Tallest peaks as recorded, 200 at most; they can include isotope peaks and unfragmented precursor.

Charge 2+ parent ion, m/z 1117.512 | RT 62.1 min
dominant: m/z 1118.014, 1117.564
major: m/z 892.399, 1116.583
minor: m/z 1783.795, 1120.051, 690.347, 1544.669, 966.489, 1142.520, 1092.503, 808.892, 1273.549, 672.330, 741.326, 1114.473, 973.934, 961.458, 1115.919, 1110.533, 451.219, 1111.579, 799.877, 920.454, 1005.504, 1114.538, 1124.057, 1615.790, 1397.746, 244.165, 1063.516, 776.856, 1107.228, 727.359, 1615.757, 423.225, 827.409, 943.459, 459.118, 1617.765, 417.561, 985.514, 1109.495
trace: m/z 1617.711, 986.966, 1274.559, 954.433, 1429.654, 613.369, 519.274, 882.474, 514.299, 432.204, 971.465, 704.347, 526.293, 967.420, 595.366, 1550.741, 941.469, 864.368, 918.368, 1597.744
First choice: SSLYPAAN[Deamidated]GVMPGFTDFSM[Oxidation]PK
How sure: leaning, 80%
Precursor neutral mass: 2233.009 Da
Fragment matches: 892.40 y17^2, 1783.80 y17, 690.35 b7, 1544.67 y14, 1142.52 y10, 1092.50 b11, 1273.55 y11, 672.33 b7-18, 973.93 y18^2, 961.46 b10, 451.22 b4, 244.17 y2, 423.23 a4, 943.46 b10-18, 1274.56 y11 M+1, 1429.65 y13

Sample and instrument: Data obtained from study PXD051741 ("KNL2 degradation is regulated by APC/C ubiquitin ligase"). Taxon: Arabidopsis thaliana. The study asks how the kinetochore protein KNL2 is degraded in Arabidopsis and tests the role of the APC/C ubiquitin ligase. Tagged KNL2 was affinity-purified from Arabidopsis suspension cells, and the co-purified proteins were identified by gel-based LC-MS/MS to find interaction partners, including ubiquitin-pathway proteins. Sample conditions: extract: IgG bead affinity purification, in-gel tryptic digest. The enzyme used for digestion was trypsin. Instrument of acquisition: maXis.